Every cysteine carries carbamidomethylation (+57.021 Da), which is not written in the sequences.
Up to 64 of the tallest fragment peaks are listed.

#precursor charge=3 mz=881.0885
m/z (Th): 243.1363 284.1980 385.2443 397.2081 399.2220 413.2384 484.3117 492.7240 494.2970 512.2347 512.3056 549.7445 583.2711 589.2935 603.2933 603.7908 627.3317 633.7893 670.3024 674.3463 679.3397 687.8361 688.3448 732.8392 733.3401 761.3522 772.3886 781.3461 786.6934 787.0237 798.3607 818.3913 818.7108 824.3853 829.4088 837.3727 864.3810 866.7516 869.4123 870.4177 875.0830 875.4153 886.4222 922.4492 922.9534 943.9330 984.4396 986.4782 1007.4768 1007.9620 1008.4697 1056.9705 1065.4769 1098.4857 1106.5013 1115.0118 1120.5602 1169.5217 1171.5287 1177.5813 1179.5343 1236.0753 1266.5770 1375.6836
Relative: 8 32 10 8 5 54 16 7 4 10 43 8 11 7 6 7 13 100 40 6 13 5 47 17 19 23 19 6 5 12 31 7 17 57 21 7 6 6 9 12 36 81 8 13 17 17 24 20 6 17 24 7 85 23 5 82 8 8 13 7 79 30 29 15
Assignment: GLLEVDQDHLGPTPANWQSADYSK
Conf.: 0.99
Elemental formula: C116H173N31O40
Error: -0.7 ppm
Matched intensity: 92%
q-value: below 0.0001
Residues the ladder does not order: G1-L2, P12-T13, Y22-K24
Fragment ions: {"633.79": "y11^2", "1065.48": "y19^2", "1115.01": "y20^2", "875.42": "p-NH3^3", "1179.53": "y21^2", "824.39": "y22^3", "413.24": "b4", "688.34": "b13^2", "512.31": "b5", "670.30": "y6", "875.08": "p-H2O^3", "284.20": "b3", "798.36": "y7", "1236.08": "y22^2", "1266.58": "y11", "984.44": "y8", "1008.47": "y18^2+i", "761.35": "y14^2", "1098.49": "y9", "829.41": "b16^2", "986.48": "b18^2", "772.39": "b15^2", "733.34": "y13^2+i", "943.93": "y17^2", "732.84": "y13^2", "1007.96": "y18^2", "922.95": "b17^2+i", "484.31": "a5", "1375.68": "b13", "922.45": "b17^2", "627.33": "b6", "679.34": "b13-H2O^2", "787.02": "y21^3+i", "870.42": "b8", "583.27": "y5", "385.24": "a4", "512.23": "y4", "1169.52": "y10", "549.74": "y9^2", "1120.56": "b10", "397.21": "y3", "886.42": "y16^2", "1177.58": "b11", "492.72": "y8^2", "1056.97": "y19-NH3^2", "589.29": "b11^2", "1007.48": "b9", "1106.50": "y20-NH3^2", "786.69": "y21^3", "494.30": "b5-H2O"}

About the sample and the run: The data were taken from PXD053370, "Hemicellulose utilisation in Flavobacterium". Sample from Flavobacterium sp. F52. Experimental condition: strain: DSM2064 (UW101); material: whole cells; medium: minimal A medium with xyloglucan. Digested with trypsin. MS instrument: Orbitrap Fusion.